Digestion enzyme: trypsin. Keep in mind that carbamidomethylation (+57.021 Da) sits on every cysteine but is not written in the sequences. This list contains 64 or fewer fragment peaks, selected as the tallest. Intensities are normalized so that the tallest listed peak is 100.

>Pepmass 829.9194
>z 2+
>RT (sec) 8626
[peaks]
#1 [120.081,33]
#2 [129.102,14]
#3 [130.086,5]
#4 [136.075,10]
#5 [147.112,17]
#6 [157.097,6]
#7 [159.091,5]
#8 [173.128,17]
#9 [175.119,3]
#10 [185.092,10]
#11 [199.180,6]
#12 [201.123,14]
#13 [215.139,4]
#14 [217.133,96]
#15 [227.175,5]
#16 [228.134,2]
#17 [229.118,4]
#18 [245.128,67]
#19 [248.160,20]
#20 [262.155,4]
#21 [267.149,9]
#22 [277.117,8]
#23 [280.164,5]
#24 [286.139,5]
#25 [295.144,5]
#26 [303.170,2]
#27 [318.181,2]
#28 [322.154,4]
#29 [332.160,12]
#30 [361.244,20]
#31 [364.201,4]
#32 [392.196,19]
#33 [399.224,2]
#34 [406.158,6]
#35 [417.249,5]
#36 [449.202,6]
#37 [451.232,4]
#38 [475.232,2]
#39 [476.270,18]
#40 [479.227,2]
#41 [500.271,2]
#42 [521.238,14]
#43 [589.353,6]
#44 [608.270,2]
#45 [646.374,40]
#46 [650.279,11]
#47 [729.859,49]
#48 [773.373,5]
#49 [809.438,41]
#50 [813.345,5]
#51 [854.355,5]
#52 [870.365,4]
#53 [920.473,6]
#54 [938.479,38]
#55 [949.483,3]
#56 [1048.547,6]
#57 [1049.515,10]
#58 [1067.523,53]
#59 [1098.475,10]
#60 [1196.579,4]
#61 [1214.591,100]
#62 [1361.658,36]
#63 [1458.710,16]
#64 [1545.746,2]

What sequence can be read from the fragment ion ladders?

With a charge of 2+, the precursor at m/z 829.9194 amounts to 1657.824 Da as a neutral molecule.

Starting from water plus a proton (19.018), the y series reads from the C-terminus:
y1 147.112: +128.094 = K
y2 248.160: +101.048 = T
y3 361.244: +113.084 = L/I
y4 476.270: +115.026 = maybe D
y5 589.353: +113.083 = L/I
y6 646.374: +57.021 = G
y7 809.438: +163.064 = Y
y8 938.479: +129.041 = E
y9 1067.523: +129.044 = E
y10 1214.591: +147.068 = F
y(n) 1545.746: +331.155 = an open gap
Last y ion to MH+: 113.09 = L/I

Result: L[331.155 Da]FEEYGL[115.026 Da]LTK, incomplete where a mass is shown. Mass does not tell L from I, so L stands for either.

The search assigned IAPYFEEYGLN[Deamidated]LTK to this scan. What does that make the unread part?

Gap 331.155 -> APY (331.153)
Gap 115.026 -> N[Deamidated] (115.027)
Calculated mass 1657.824 Da; observed 1657.824 Da.

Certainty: 99%
Peak assignments: 147.112 [y(1)], 248.160 [y(2)], 361.244 [y(3)], 476.270 [y(4)], 589.353 [y(5)], 646.374 [y(6)], 809.438 [y(7)], 938.479 [y(8)], 1067.523 [y(9)], 1214.591 [y(10)], 1545.746 [y(13)], 773.373 [y(13)^2+], 129.102 [y(1)-18], 130.086 [y(1)-17], 920.473 [y(8)-18], 1049.515 [y(9)-18], 1196.579 [y(10)-18], 201.123 [internal-LN[Deamidated]-28], 215.139 [internal-LT], 229.118 [internal-LN[Deamidated]], 277.117 [internal-FE], 286.139 [internal-GLN[Deamidated]], 332.160 [internal-APY], 399.224 [internal-GLN[Deamidated]L], 406.158 [internal-FEE], 449.202 [internal-YGLN[Deamidated]], 479.227 [internal-APYF], 120.081 [immonium F], 136.075 [immonium Y]